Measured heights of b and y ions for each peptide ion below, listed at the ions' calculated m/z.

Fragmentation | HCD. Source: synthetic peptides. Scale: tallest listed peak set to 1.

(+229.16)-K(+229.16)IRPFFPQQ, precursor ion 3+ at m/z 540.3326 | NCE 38
147.076   0.62 = y1
275.135   0.04 = y2
294.218   0.08 = b1 2+
350.760   0.05 = b2 2+
372.188   0.17 = y3
428.810   0.18 = b3 2+
477.337   0.05 = b4 2+
519.256   0.02 = y4
550.871   0.49 = b5 2+
587.428   0.03 = b1
624.405   1.00 = b6 2+
672.931   0.13 = b7 2+
700.512   0.02 = b2
736.961   0.28 = b8 2+
856.613   0.01 = b3

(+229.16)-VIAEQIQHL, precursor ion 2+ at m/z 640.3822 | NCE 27
269.161   1.00 = y2
329.239   0.10 = b1
397.219   0.14 = y3
442.323   0.04 = b2
510.303   0.04 = y4
513.360   0.05 = b3
574.835   0.77 = b8 2+
638.362   0.03 = y5
642.402   0.12 = b4
770.461   0.23 = b5
838.442   0.01 = y7
883.545   0.20 = b6
951.526   0.02 = y8
1011.604   0.39 = b7

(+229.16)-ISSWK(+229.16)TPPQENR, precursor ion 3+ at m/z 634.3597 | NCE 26
175.119   0.20 = y1
289.162   0.80 = y2
343.254   0.20 = b1
530.831   0.40 = b5 2+
581.355   1.00 = b6 2+
740.369   0.40 = y6
779.912   0.40 = y11 2+
806.959   1.00 = b10 2+
863.980   0.20 = b11 2+

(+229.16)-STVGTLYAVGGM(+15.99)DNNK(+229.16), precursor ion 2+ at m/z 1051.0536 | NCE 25
317.202   0.09 = b1
376.276   0.21 = y1
418.250   0.13 = b2
490.319   0.06 = y2
517.318   0.43 = b3
574.340   0.13 = b4
604.362   0.66 = y3
675.387   0.26 = b5
719.389   0.11 = y4
788.472   0.53 = b6
892.956   0.09 = y15 2+
923.445   0.19 = y6
951.535   0.53 = b7
980.467   1.00 = y7
1022.572   0.51 = b8
1079.535   0.32 = y8
1121.640   0.94 = b9
1150.572   0.47 = y9
1178.662   0.21 = b10
1313.636   0.32 = y10
1426.720   0.15 = y11
1497.746   0.19 = b13
1584.789   0.26 = y13

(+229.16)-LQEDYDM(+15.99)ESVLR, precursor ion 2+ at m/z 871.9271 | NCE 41
175.119   1.00 = y1
288.203   0.15 = y2
343.254   0.67 = b1
387.271   0.16 = y3
471.313   0.44 = b2
474.303   0.51 = y4
600.355   0.37 = b3
603.346   0.17 = y5
715.382   0.90 = b4
750.381   0.02 = y6
878.446   0.20 = b5
993.473   0.60 = b6
1140.508   0.01 = b7

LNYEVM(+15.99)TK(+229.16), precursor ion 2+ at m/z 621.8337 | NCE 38
228.134   1.00 = b2
362.217   0.08 = y4 2+
376.276   0.50 = y1
391.198   0.24 = b3
477.323   0.73 = y2
508.270   0.02 = y6 2+
520.240   0.08 = b4
624.359   0.61 = y3
723.427   0.34 = y4
852.470   0.14 = y5
1015.533   0.05 = y6

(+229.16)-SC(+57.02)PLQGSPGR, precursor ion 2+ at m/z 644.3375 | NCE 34
175.119   0.59 = y1
317.202   0.62 = b1
329.193   0.49 = y3
416.225   0.10 = y4
473.247   0.32 = y5
477.233   1.00 = b2
486.240   0.07 = y9 2+
601.305   0.19 = y6
687.370   0.40 = b4
811.442   0.96 = y8
815.428   0.41 = b5
872.450   0.24 = b6
959.482   0.85 = b7
971.473   0.40 = y9
1113.556   0.16 = b9

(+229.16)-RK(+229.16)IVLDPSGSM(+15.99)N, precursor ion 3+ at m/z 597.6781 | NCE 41
133.061   0.09 = y1
280.096   0.03 = y2
372.268   0.02 = b2 2+
386.271   0.01 = b1
428.810   0.02 = b3 2+
478.344   0.06 = b4 2+
534.887   0.06 = b5 2+
592.400   1.00 = b6 2+
608.234   0.01 = y6
640.926   0.03 = b7 2+
684.442   0.05 = b8 2+
712.953   0.09 = b9 2+
756.469   0.05 = b10 2+
955.682   0.01 = b4
1183.793   0.03 = b6